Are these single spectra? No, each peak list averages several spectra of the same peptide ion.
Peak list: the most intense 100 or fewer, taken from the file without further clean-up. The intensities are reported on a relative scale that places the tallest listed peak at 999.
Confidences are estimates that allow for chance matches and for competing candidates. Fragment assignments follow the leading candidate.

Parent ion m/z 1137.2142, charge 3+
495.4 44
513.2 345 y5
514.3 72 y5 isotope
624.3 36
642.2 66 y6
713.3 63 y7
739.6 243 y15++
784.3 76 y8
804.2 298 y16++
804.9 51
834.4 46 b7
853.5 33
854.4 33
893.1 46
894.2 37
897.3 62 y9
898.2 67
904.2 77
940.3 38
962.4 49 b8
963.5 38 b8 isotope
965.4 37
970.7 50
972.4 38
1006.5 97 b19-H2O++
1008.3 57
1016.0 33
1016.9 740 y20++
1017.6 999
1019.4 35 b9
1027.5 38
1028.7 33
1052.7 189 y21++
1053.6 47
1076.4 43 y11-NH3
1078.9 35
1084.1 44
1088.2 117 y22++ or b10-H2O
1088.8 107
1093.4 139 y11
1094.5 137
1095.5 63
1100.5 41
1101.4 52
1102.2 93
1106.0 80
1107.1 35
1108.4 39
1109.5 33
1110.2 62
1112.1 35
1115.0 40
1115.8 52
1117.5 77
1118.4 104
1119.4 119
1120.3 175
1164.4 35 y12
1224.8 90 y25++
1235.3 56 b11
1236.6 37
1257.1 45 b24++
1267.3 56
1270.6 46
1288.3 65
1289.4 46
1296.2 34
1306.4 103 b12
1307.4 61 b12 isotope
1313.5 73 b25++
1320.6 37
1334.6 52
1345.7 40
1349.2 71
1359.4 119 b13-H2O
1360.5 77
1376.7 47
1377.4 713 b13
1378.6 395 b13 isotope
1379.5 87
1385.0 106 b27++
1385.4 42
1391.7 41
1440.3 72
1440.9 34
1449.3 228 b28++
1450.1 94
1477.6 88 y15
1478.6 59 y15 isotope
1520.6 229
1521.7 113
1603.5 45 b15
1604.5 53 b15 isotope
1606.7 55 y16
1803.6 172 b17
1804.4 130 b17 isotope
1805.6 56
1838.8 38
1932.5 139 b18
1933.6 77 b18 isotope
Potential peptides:
- DYVQSQLQGSEAAPETVEPSEAPVLAAEPPGDK, high
Mods: none
Elemental formula: C147H229N37O56
Intensity explained: 55%
Backbone bonds with an ion: 16 of 32

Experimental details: Organism: Rattus norvegicus. Fragmentation was carried out by CID. Fragments were measured at unit resolution, so match them within 0.5 m/z.